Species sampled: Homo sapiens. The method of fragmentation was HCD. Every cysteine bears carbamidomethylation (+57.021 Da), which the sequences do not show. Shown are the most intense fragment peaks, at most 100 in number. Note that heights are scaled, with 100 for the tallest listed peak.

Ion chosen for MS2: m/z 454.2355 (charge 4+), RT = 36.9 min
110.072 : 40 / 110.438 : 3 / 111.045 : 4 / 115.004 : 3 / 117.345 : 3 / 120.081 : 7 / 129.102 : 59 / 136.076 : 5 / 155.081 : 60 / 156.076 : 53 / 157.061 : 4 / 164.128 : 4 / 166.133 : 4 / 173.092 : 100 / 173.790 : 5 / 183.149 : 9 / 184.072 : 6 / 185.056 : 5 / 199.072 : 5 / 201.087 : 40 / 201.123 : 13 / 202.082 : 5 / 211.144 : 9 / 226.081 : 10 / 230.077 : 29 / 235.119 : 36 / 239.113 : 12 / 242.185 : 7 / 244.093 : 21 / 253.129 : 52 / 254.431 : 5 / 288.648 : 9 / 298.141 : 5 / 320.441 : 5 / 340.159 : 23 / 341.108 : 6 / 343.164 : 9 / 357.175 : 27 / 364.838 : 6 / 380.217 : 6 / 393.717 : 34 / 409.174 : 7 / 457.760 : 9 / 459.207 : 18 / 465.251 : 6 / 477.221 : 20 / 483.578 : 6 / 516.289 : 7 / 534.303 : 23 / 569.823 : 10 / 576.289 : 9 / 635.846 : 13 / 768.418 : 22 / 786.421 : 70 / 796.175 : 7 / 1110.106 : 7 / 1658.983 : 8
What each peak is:
173.092	a2
786.421	y7
156.076	y1
253.129	y2
201.087	b2
110.072	immonium H
235.119	y2-18
393.717	y7^2
230.077	internal-ND
357.175	internal-LNE
340.159	y3
534.303	internal-PLVHS
768.418	y7-18
244.093	internal-EN
477.221	y4
459.207	y4-18
635.846	y11^2
239.113	y4^2
569.823	y10-18^2
226.081	internal-EN-18
288.648	y5^2
576.289	y5
457.760	y8^2
211.144	internal-PL
183.149	internal-PL-28
242.185	internal-LK
202.082	internal-ND-28
Ranked matches:
1. AENDLNELKPLVHSPH isolated at M+1, probability 90%
Modified residues: none | Elemental formula: C79H125N23O26 | Calculated monoisotopic mass: 1811.9166 Da | Explained intensity: 72% | Bond coverage: 9 of 15 | Source protein: WD repeat-containing protein 26 (WDR26, Q9H7D7) | Protein positions: 175-190 | Species: Homo sapiens